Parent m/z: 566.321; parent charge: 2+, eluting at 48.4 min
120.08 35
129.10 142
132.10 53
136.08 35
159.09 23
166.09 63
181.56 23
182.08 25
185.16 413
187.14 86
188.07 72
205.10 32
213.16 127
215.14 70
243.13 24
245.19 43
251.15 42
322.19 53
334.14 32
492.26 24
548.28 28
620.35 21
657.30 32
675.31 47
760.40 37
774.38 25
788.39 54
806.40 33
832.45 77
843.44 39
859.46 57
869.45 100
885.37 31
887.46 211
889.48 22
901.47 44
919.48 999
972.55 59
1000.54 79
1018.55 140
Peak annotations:
m/z 132.10: y1 +L
m/z 245.19: y2 +L
m/z 832.45: y8
m/z 919.48: y9 +S
m/z 1018.55: y10 +V
m/z 213.16: b2 +IV
m/z 887.46: b9
m/z 1000.54: b10 +L
m/z 901.47: y9-H2O
m/z 869.45: b9-H2O
m/z 492.26: b10-NH3(2+)
m/z 185.16: a2
m/z 859.46: a9
m/z 972.55: a10
m/z 187.14: internal TL-CO
m/z 215.14: internal TL
Call: IVSGSRDATLL
Estimated probability: 0.99
Calculated monoisotopic mass: 1130.6295 Da; From protein: Neurobeachin (NBEA, Q8NFP9); Organism: Homo sapiens; Precursor neutral mass: 1130.627 Da

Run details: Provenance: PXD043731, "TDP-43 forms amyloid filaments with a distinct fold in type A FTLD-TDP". Organism of origin: Homo sapiens. For digestion, chymotrypsin was used. Instrument and fragmentation method: Orbitrap Eclipse, HCD.